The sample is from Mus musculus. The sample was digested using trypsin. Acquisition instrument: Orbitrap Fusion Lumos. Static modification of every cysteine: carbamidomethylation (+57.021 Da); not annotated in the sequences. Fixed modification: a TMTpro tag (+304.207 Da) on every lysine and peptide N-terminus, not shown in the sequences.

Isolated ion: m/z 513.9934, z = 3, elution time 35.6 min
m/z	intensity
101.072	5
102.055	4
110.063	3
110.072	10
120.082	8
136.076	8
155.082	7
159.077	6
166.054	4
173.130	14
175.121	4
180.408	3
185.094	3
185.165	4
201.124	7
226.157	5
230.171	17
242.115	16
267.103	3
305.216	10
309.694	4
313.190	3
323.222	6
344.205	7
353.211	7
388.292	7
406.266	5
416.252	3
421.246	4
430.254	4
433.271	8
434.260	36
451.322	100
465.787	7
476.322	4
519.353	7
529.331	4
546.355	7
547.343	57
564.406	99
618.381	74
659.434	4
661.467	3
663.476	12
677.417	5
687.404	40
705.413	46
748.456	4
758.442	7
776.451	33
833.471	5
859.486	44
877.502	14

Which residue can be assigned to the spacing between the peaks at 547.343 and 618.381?
A residue mass of 71.037, that of alanine (A), matches the observed gap of 71.038.

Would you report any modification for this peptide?
No, none to report.

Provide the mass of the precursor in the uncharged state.
1538.958 Da, found by subtracting 1.00728 from the m/z and multiplying the difference by 3.

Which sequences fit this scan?
ELASATVIK, high

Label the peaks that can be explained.
102.06 E immonium | 159.08 int AS | 173.13 int TV-CO | 201.12 int TV | 305.22 tag ion | 406.27 a1 | 434.26 b1 | 451.32 y1 | 519.35 a2 | 529.33 b2-H2O | 547.34 b2 | 564.41 y2 | 618.38 b3 | 663.48 y3 | 677.42 a4 | 687.40 b4-H2O | 705.41 b4 | 748.46 a5 | 758.44 b5-H2O | 776.45 b5 | 859.49 b6-H2O | 877.50 b6

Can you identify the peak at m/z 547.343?
The peak at m/z 547.343 belongs to b2, i.e. the first 2 residues (EL), charge 1+.

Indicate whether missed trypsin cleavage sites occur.
None were missed.